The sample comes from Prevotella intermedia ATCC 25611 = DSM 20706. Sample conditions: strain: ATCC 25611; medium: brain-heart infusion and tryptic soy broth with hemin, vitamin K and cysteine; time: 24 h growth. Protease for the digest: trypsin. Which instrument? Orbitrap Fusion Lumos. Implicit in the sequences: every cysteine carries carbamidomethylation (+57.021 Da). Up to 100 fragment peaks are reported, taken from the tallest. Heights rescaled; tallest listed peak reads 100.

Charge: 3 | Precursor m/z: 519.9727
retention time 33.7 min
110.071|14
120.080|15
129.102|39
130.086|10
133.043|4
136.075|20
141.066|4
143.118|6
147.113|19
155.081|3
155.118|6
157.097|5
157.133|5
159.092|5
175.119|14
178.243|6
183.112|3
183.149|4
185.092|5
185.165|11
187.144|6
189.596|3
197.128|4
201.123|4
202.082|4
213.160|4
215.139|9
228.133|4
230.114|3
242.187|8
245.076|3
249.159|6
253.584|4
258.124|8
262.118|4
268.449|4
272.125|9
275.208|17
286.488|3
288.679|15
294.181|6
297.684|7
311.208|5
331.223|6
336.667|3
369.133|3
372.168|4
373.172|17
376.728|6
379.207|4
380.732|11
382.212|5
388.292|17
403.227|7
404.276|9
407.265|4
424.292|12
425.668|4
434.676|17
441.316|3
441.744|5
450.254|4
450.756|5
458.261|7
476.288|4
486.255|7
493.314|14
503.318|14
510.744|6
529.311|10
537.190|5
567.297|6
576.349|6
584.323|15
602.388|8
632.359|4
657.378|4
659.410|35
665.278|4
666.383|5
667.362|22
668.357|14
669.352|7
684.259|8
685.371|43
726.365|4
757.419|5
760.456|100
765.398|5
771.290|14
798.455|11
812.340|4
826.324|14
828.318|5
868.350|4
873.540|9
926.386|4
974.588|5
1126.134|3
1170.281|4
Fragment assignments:
y1 +K	147.113
y2 +K	275.208
y3 +I	388.292
y4 +D	503.318
y5 +V	602.388
y6 +G	659.410
y7 +T	760.456
y7(2+)	380.732
y8 +I	873.540
y9 +T	974.588
b1 +(+26)-K	155.118
b3 +GV	311.208
b4 +L	424.292
b5 +C	584.323
b6 +T	685.371
b7 +I	798.455
b8(2+) +T	450.254
y1-H2O	129.102
y1-NH3	130.086
b3-NH3	294.181
b4-NH3	407.265
b5-NH3	567.297
b6-H2O	667.362
b8-NH3(2+)	441.744
a6	657.378
internal GV	157.097
internal VL-CO	185.165
internal TI-CO	187.144
internal TI-H2O	197.128
internal VL	213.160
internal TI	215.139
internal IK	242.187
internal GVD	272.125
internal TGVD	373.172
Imm-C(cam)	133.043
Possible identities:
- (+26)-KGVLCTITGVDIKK (high, 90%)
Monoisotopic mass: 1556.8960 Da
Intensity explained: 55%
Cleavages seen: 12 of 13
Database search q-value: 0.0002
Protein: Uncharacterized protein (CUB97_08005, A0A2D3M5J7)
Location: 491-504
Neutral mass: 1556.896 Da
Order not shown by the fragments: G2-V3